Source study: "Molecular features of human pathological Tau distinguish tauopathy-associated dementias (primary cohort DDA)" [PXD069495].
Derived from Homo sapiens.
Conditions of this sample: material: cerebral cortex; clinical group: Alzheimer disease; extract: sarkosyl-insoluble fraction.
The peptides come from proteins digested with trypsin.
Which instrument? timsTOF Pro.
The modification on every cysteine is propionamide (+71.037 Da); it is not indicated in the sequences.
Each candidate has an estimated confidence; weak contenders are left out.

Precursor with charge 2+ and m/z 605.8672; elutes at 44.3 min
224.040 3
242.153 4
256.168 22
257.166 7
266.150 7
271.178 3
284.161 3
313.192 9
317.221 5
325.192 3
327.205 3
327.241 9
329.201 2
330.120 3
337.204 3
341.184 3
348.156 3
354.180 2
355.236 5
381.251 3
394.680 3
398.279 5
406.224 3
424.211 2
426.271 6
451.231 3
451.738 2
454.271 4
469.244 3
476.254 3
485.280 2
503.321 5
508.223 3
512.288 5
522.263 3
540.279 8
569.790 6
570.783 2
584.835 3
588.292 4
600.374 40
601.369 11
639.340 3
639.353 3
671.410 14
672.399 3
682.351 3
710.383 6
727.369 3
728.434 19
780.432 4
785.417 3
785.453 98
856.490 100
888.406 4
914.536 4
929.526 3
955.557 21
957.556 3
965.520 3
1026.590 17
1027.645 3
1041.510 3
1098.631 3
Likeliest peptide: LAAVAGGAPSVGIK (99%)
Modifications: none | Formula: C54H95N15O16 | Calculated mass: 1209.7081 Da | Taxon: Homo sapiens | Precursor neutral mass: 1209.720 Da | Termini: one end was not made by the enzyme
Annotation:
| m/z | ion |
|---|---|
| 317.221 | y3 |
| 503.321 | y5 |
| 600.374 | y6 |
| 671.410 | y7 |
| 728.434 | y8 |
| 785.453 | y9 |
| 856.490 | y10 |
| 955.557 | y11 |
| 1026.590 | y12 |
| 256.168 | b3 |
| 355.236 | b4 |
| 426.271 | b5 |
| 398.279 | y4-H2O |
| 327.205 | y7-H2O²⁺ |
| 327.241 | a4 |
| 242.153 | internal AAV |
| 266.150 | internal PSV-H2O |
| 284.161 | internal PSV |
| 341.184 | internal PSVG |
| 454.271 | internal PSVGI |